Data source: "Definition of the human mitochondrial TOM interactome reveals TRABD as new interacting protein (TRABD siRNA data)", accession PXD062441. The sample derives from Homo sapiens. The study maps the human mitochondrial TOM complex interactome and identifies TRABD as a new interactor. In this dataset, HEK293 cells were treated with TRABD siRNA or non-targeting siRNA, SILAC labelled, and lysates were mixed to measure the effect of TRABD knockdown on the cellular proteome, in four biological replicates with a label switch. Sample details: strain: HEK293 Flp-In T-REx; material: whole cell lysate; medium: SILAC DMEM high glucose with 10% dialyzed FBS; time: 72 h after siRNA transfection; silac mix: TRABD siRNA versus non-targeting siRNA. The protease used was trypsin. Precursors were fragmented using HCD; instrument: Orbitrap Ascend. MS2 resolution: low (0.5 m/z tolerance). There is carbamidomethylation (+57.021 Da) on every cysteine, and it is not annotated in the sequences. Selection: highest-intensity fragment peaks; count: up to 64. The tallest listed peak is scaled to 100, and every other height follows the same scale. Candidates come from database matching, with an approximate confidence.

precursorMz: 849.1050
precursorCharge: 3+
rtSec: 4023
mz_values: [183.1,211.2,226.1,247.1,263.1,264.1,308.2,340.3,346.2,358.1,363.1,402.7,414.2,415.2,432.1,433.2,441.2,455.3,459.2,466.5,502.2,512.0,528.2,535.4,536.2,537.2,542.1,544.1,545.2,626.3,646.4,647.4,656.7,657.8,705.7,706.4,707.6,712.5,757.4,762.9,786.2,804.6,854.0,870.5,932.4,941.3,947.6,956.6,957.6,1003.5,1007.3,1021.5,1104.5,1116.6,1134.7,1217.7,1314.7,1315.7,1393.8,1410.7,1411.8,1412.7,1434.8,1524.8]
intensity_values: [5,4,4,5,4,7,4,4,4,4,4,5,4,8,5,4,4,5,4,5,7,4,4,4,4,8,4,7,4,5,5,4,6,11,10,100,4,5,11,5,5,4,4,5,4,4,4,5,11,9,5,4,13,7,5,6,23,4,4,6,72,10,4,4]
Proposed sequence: QYASLTGTQALPPLFSLGYHQSR[+10.0083]
Match probability: 99%
Monoisotopic mass: 2544.3000 Da
Bond coverage: 10 of 22
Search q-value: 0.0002
Protein match: Neutral alpha-glucosidase AB (GANAB, Q14697)
Position in protein: 378-400
Taxon: Homo sapiens
Precursor neutral mass: 2544.293 Da
Order taken from the database: Q1-A3, S4-A10, G18-Y19, H20-R23
Peak assignments: 264.1: a2 | 346.2: b3-17 | 363.1: b3 | 432.1: b4-18 | 535.4: a5 | 537.2: y4 | 657.8: y11^2 | 706.4: y12^2 | 712.5: b14-18^2 | 757.4: y6 | 762.9: y13^2 | 870.5: y7 | 957.6: y8 | 1003.5: b10-18 | 1021.5: b10 | 1104.5: y9 | 1116.6: b11-18 | 1134.7: b11 | 1217.7: y10 | 1314.7: y11 | 1315.7: y11 isotope | 1411.8: y12 | 1412.7: y12 isotope | 1524.8: y13